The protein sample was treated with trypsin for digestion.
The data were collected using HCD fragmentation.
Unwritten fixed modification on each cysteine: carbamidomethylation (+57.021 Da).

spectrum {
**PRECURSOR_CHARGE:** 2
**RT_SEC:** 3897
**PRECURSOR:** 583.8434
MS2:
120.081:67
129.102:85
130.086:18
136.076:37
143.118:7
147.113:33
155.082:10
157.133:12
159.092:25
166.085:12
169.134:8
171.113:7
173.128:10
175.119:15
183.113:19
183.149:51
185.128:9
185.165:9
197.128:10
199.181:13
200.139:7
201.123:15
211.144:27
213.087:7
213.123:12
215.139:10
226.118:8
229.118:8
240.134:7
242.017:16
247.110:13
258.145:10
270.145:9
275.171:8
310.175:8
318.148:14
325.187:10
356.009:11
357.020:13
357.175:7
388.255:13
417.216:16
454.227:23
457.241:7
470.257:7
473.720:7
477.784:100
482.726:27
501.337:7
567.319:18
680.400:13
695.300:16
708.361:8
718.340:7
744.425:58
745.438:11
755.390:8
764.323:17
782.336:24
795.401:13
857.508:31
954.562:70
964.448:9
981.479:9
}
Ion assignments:
y1 +K	147.113
y2 +Q	275.171
y3 +L	388.255
y4 +I	501.337
y6 +NE	744.425
y7 +L	857.508
y8 +P	954.562
y8²⁺	477.784
b2 +[Acetyl]-AV	213.123
b3 +P	310.175
y1-H2O	129.102
y1-NH3	130.086
y2-NH3	258.145
a2	185.128
internal-PLN	325.187
internal-LNE	357.175
internal-PLNE	454.227
internal-LNEI	470.257
internal-PLNEIL	680.400
Candidate: [Acetyl]-AVPLNEILQK
Posterior probability: 0.99
Modifications: acetylation on the N-terminus | Explained intensity: 43% | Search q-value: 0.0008 | Measured neutral mass: 1165.672 Da